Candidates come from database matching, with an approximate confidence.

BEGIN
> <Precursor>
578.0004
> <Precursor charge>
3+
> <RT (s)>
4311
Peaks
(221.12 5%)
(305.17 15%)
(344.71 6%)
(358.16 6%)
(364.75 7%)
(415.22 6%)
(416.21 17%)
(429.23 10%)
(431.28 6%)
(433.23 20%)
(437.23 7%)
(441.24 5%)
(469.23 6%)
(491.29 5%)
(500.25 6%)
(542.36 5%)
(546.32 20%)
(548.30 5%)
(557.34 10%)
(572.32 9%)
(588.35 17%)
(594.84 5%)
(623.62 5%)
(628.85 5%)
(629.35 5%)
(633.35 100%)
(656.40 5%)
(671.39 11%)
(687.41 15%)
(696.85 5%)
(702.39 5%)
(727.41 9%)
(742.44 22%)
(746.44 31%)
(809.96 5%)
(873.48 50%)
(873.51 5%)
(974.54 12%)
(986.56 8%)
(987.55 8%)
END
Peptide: FKVVNVADLLSLQSAK
How sure: 99%
Not ruled out: n/a
PTMs: none; Elemental formula: C79H134N20O23; Explained intensity: 61%; Bond coverage: 8 of 15; Measured neutral mass: 1730.979 Da
Annotated peaks:
  416.21 y4-NH3+
  429.23 internal DLLS
  433.23 y4+
  546.32 y5+
  572.32 parent-NH3+++
  588.35 b5+
  633.35 y6+
  687.41 b6+
  746.44 y7+
  873.48 b8+
  974.54 y9+
  986.56 b9+

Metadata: The digestion used trypsin.